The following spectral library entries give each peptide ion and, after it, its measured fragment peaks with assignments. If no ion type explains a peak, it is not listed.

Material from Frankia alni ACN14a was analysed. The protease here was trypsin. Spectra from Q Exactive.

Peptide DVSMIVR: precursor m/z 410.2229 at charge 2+
72.082 16 V immonium
86.097 25 L/I immonium
88.040 3 a1
112.087 1 R-NH3 immonium
158.093 3 y1-NH3
175.119 20 y1
187.108 100 a2
191.085 4 internal SM-CO
215.103 11 b2
219.080 4 internal SM
257.162 5 y2-NH3
274.187 5 y2
284.125 2 b3-H2O
302.135 2 b3
332.163 4 internal SMI
370.247 2 y3-NH3
387.272 9 y3
518.312 7 y4
605.344 36 y5
Conf.: almost certain

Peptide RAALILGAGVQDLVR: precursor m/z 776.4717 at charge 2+
112.087 7 R-NH3 immonium
157.109 11 y1-H2O
158.093 8 y1-NH3
175.119 69 y1
274.186 9 y2
370.245 4 y3-NH3
387.271 62 y3
395.243 4 b4-NH3
412.265 4 b4
525.351 9 b5
583.344 4 b12 2+
638.432 4 b6
767.476 13 parent-H2O 2+
767.960 100 parent-NH3 2+
786.447 4 y7
839.484 9 y8-H2O
914.506 16 y9
922.595 6 b10
1027.594 14 y10
1148.653 7 b12-NH3
1165.670 52 b12
1278.749 9 b13
1378.828 8 y14-NH3
1395.839 13 y14
Conf.: almost certain

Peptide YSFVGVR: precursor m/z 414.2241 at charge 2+
72.082 28 V immonium
112.088 4 R-NH3 immonium
120.081 34 F immonium
136.076 100 Y immonium
158.092 6 y1-NH3
175.119 39 y1
223.108 27 a2
233.092 3 b2-H2O
251.103 9 b2
256.176 2 y2-H2O
257.162 2 y2-NH3
274.187 3 y2
314.181 5 y3-NH3
331.209 23 y3
380.160 4 b3-H2O
430.278 20 y4
577.346 26 y5
664.379 14 y6
Conf.: almost certain